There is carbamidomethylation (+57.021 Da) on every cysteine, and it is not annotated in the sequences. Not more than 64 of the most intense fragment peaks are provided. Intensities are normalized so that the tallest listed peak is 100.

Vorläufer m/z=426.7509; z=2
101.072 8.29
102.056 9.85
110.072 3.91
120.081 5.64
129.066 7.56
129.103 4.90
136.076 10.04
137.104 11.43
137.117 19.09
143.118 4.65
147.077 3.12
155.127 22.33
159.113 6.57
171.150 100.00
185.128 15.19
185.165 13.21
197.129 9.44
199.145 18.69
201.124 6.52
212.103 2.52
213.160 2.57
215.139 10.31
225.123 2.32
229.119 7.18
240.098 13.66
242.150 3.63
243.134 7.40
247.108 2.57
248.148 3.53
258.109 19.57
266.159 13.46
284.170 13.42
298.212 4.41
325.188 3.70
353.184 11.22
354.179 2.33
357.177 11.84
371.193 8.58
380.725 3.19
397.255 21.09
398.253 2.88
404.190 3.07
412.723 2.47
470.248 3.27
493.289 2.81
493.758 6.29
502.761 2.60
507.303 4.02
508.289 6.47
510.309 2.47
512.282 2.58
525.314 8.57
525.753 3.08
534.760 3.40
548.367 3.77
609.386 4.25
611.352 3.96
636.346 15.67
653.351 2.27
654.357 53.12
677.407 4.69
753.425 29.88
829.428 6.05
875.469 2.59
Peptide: VVEQLEK[Label:13C(6)15N(2)]
Chance of being right: 99%
Modified residues: a heavy SILAC label on K7
Theoretical neutral mass: 851.4844 Da
Matched intensity: 71%
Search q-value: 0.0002
From protein: Dipeptidyl peptidase 3 (DPP3, Q9NY33)
Location: 258-264
Neutral mass: 851.487 Da
Assigned peaks:
101.072 8.29 (imm(Q))
102.056 9.85 (imm(E))
110.072 3.91 (unassigned)
120.081 5.64 (unassigned)
129.066 7.56 (unassigned)
129.103 4.90 (unassigned)
136.076 10.04 (unassigned)
137.104 11.43 (unassigned)
137.117 19.09 (y1-H2O)
143.118 4.65 (unassigned)
147.077 3.12 (unassigned)
155.127 22.33 (y1)
159.113 6.57 (unassigned)
171.150 100.00 (a2)
185.128 15.19 (unassigned)
185.165 13.21 (unassigned)
197.129 9.44 (unassigned)
199.145 18.69 (b2)
201.124 6.52 (int. VE-CO)
212.103 2.52 (unassigned)
213.160 2.57 (unassigned)
215.139 10.31 (int. LE-CO)
225.123 2.32 (int. LE-H2O)
229.119 7.18 (int. VE)
240.098 13.66 (int. EQ-H2O)
242.150 3.63 (int. QL)
243.134 7.40 (int. LE)
247.108 2.57 (unassigned)
248.148 3.53 (unassigned)
258.109 19.57 (int. EQ)
266.159 13.46 (y2-H2O)
284.170 13.42 (y2)
298.212 4.41 (unassigned)
325.188 3.70 (unassigned)
353.184 11.22 (int. EQL-H2O)
354.179 2.33 (unassigned)
357.177 11.84 (int. VEQ)
371.193 8.58 (int. EQL)
380.725 3.19 (unassigned)
397.255 21.09 (y3)
398.253 2.88 (unassigned)
404.190 3.07 (unassigned)
412.723 2.47 (unassigned)
470.248 3.27 (unassigned)
493.289 2.81 (unassigned)
493.758 6.29 (unassigned)
502.761 2.60 (unassigned)
507.303 4.02 (y4-H2O)
508.289 6.47 (y4-NH3)
510.309 2.47 (unassigned)
512.282 2.58 (unassigned)
525.314 8.57 (y4)
525.753 3.08 (unassigned)
534.760 3.40 (unassigned)
548.367 3.77 (unassigned)
609.386 4.25 (unassigned)
611.352 3.96 (unassigned)
636.346 15.67 (y5-H2O)
653.351 2.27 (unassigned)
654.357 53.12 (y5)
677.407 4.69 (unassigned)
753.425 29.88 (y6)
829.428 6.05 (unassigned)
875.469 2.59 (unassigned)

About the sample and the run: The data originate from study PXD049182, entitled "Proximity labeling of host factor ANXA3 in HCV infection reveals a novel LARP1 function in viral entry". Recorded for this sample: organism: Homo sapiens; hepatitis C virus; strain: Huh7.5; material: cell lysate streptavidin pull-down; extract: biotinylated proteins, streptavidin enrichment, in-gel trypsin digest. The digesting enzyme was trypsin. Spectra were acquired by HCD fragmentation; the instrument was Q Exactive.